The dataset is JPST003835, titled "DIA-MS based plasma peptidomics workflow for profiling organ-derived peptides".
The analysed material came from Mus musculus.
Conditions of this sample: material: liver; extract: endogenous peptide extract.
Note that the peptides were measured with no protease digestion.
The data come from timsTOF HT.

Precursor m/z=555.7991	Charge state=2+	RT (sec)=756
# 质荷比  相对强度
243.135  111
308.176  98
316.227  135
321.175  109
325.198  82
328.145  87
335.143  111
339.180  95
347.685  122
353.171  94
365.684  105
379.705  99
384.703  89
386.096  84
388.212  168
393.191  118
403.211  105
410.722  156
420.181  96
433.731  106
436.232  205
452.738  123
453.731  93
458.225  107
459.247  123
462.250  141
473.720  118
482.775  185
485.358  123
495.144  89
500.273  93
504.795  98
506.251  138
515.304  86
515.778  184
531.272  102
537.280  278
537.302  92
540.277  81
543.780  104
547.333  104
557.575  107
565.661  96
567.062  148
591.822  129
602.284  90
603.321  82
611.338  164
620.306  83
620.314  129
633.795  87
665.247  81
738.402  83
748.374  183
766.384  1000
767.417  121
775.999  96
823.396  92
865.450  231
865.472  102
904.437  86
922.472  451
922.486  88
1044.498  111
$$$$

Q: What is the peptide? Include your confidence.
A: AVHQTTQVGLG (prob. 99%)

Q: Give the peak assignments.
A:
b3+: 308.176
b4+: 436.232
b9-H2O++: 452.738
b5+: 537.280
b6-H2O+: 620.314
b7-H2O+: 748.374
b7+: 766.384
b8+: 865.450
b9+: 922.472

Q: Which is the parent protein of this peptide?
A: Succinate--CoA ligase [ADP/GDP-forming] subunit alpha, mitochondrial (Suclg1, Q9WUM5), residues 209 to 219.

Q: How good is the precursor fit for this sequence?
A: Since the calculated m/z is 555.7987, the error works out to +0.7 ppm.

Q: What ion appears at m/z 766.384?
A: m/z 766.384 is identified as b7+, representing the first 7 residues (AVHQTTQ), charge 1+.